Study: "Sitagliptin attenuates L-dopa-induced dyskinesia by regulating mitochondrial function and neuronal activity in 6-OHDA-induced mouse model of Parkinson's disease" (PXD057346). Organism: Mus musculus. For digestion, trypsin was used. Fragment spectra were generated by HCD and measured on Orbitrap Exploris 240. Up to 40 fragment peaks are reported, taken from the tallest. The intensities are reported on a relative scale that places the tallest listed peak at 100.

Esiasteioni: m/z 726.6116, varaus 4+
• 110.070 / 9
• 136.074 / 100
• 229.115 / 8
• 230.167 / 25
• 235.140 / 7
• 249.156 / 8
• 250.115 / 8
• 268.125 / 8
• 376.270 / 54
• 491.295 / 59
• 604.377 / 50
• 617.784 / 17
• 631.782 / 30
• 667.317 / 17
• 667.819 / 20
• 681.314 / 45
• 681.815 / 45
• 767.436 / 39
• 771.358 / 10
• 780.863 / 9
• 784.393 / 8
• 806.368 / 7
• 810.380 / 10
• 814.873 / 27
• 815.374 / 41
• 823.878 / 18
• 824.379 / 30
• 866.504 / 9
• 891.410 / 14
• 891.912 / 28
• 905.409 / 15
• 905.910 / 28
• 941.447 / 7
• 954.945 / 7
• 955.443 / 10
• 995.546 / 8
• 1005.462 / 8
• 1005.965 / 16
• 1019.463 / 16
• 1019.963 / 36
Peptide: IRRNEDEEGYVPTSYVEVYLDK(+229.16) (secure)
Modifications: a TMT 6/10/11-plex tag on K22
Precursor mass error: -13.0 ppm
Intensity explained: 79%
Backbone bonds with an ion: 11 of 21
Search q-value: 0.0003
Protein: Formin-binding protein 1 (Fnbp1, Q80TY0)
Taxon: Mus musculus
Neutral mass: 2902.417 Da
Order not fixed by the main ion series: I1-D6, E7-Y10, P12-S14
Annotated peaks:
imm(Y)	136.07
internal-VE	229.12
tag ion	230.17
y1	376.27
y2	491.30
y3	604.38
b10++	631.78
b11++	681.31
b11++ isotope	681.82
y4	767.44
b13-H2O++	771.36
b6	784.39
b14-H2O++	814.87
b14-H2O++ isotope	815.37
b14++	823.88
b14++ isotope	824.38
y5	866.50
b15++	905.41
b15++ isotope	905.91
b16++	954.95
b16++ isotope	955.44
y6	995.55
b17++	1019.46
b17++ isotope	1019.96